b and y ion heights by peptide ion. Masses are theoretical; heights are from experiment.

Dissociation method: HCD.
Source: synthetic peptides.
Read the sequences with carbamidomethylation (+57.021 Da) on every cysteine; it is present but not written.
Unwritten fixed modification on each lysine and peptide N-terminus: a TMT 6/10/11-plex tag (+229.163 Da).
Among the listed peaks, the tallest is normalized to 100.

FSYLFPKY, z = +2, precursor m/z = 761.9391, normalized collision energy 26
377.239;28% <b1>
464.271;16% <b2>
539.339;4% <y2>
627.334;25% <b3>
636.392;100% <y3>
671.402;38% <b7²⁺>
740.418;54% <b4>
783.460;50% <y4>
887.486;68% <b5>
896.544;20% <y5>
1059.608;11% <y6>
1146.640;25% <y7>

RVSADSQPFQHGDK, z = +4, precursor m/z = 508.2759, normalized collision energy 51
193.639;6% <b1²⁺>
286.690;4% <b3²⁺>
322.208;5% <b4²⁺>
343.195;7% <y4²⁺>
376.276;34% <y1>
379.722;100% <b5²⁺>
386.271;8% <b1>
423.238;26% <b6²⁺>
487.267;30% <b7²⁺>
491.303;8% <y2>
535.793;3% <b8²⁺>
548.324;36% <y3>
572.372;3% <b3>
643.409;4% <b4>
685.383;8% <y4>
758.436;27% <b5>
845.468;12% <b6>
973.526;8% <b7>

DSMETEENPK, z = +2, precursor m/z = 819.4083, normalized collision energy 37
345.197;37% <b1>
376.276;17% <y1>
432.229;21% <b2>
473.328;100% <y2>
563.270;18% <b3>
587.371;24% <y3>
692.312;36% <b4>
716.414;15% <y4>
793.360;13% <b5>
845.457;10% <y5>
922.403;29% <b6>
946.504;14% <y6>
1051.445;36% <b7>
1075.547;10% <y7>
1165.488;45% <b8>
1206.587;4% <y8>
1293.619;9% <y9>

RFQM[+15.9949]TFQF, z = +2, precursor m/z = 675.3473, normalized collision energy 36
166.086;100% <y1>
294.145;56% <y2>
386.271;56% <b1>
404.720;22% <b4²⁺>
455.244;59% <b5²⁺>
528.779;56% <b6²⁺>
533.340;50% <b2>
592.808;56% <b7²⁺>
661.398;53% <b3>
808.434;16% <b4>
909.481;22% <b5>
1056.550;34% <b6>

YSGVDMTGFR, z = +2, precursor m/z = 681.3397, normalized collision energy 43
175.119;100% <y1>
306.152;4% <y5²⁺>
322.187;8% <y2>
379.209;12% <y3>
393.234;29% <b1>
480.257;25% <y4>
537.287;26% <b3>
611.297;83% <y5>
636.355;20% <b4>
726.324;7% <y6>
751.382;93% <b5>
882.414;20% <y8>
969.446;14% <y9>
1040.492;5% <b8>
1187.560;6% <b9>

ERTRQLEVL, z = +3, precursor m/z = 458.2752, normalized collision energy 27
132.102;86% <y1>
231.170;28% <y2>
258.161;14% <b2²⁺>
308.684;3% <b3²⁺>
359.213;8% <b1>
386.735;17% <b4²⁺>
450.764;6% <b5²⁺>
507.806;11% <y8²⁺>
571.828;100% <b7²⁺>
601.356;6% <y5>
621.362;31% <b8²⁺>

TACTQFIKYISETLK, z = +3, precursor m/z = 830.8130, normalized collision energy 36
331.218;43% <b1>
376.276;79% <y1>
402.255;29% <b2>
489.360;29% <y2>
562.286;21% <b3>
590.407;43% <y3>
663.333;14% <b4>
704.905;93% <b8²⁺>
719.450;21% <y4>
720.447;36% <y8²⁺>
776.989;14% <y9²⁺>
786.436;71% <b9²⁺>
791.392;36% <b5>
806.482;100% <y5>
842.978;43% <b10²⁺>
850.524;14% <y10²⁺>
886.495;14% <b11²⁺>
914.553;7% <y11²⁺>
919.566;43% <y6>
938.460;36% <b6>
951.016;21% <b12²⁺>
965.077;7% <y12²⁺>
1001.540;21% <b13²⁺>
1045.092;14% <y13²⁺>
1051.544;29% <b7>
1058.082;7% <b14²⁺>
1080.611;21% <y14²⁺>
1082.630;50% <y7>
1439.887;14% <y8>

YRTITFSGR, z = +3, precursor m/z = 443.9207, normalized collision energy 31
175.119;36% <y1>
232.140;8% <y2>
233.624;5% <y4²⁺>
275.171;40% <b2²⁺>
284.148;4% <y5²⁺>
319.172;42% <y3>
325.695;16% <b3²⁺>
382.237;4% <b4²⁺>
393.234;10% <b1>
432.761;18% <b5²⁺>
466.241;66% <y4>
469.264;3% <y8²⁺>
506.295;16% <b6²⁺>
549.811;28% <b7²⁺>
567.289;100% <y5>
578.322;46% <b8²⁺>
680.373;24% <y6>
781.420;22% <y7>
864.514;2% <b5>
1011.582;1% <b6>